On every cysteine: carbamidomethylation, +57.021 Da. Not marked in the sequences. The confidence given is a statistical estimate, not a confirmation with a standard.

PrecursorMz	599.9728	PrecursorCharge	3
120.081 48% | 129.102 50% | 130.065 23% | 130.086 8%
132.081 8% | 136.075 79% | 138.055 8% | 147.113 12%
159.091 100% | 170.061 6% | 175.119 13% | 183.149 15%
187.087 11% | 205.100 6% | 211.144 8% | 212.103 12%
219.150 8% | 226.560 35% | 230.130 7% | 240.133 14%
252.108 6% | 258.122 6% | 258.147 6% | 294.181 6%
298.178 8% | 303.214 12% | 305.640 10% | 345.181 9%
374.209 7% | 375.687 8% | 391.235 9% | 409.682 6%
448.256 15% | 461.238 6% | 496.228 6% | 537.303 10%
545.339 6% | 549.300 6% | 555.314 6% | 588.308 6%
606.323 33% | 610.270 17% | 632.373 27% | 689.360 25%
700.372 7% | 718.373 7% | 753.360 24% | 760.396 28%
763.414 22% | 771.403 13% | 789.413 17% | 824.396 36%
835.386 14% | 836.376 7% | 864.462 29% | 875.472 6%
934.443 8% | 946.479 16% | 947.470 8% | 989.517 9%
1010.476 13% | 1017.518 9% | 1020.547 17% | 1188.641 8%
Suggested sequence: PNFHNPAGVTMSLEKR
Assignment confidence: 0.99
Mods: none
Cleavages seen: 11 of 15
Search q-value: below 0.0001
Source protein: Transcriptional regulator with HTH domain and aminotransferase domain (Ferpe_0343, H9UAE1)
Protein positions: 181-196
Taxon: Fervidobacterium pennivorans
Measured neutral mass: 1796.897 Da
Order not fixed by the main ion series: P1-N2, F3-H4, P6-A7, L13-E14
Labelled peaks: 120.081 -> F immonium; 864.462 -> y7; 632.373 -> y5; 763.414 -> y6; 1020.547 -> y9; 610.270 -> b5; 240.133 -> internal GVT-H2O; 835.386 -> b8; 175.119 -> y1; 303.214 -> y2; 212.103 -> b2; 305.640 -> b5++; 934.443 -> b9; 1188.641 -> y11; 258.147 -> internal GVT; 545.339 -> y4; 409.682 -> b8-NH3++; 496.228 -> b4

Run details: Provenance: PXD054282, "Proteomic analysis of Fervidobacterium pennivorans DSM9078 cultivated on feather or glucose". The biological source of the sample is Fervidobacterium pennivorans DSM 9078. Conditions of this sample: strain: DSM 9078; genome: CP003260. Digestion: trypsin. MS used: Orbitrap Exploris 480.